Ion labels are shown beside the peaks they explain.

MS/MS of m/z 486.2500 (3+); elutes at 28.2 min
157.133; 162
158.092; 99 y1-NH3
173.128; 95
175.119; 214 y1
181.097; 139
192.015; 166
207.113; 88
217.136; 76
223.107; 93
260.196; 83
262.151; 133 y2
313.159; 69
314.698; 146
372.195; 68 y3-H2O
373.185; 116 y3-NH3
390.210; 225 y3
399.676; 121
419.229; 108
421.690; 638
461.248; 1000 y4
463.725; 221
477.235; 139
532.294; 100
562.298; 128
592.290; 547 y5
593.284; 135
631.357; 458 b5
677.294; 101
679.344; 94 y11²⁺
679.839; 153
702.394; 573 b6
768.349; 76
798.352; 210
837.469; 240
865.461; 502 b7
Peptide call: VFRIDAYMAQSR (secure)
Calculated monoisotopic mass: 1455.7293 Da
Mass error: -0.8 ppm
Backbone bonds with an ion: 8 of 11

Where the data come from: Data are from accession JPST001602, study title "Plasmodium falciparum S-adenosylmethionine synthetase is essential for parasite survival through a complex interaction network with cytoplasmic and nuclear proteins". enzyme=trypsin. Fragmented using HCD.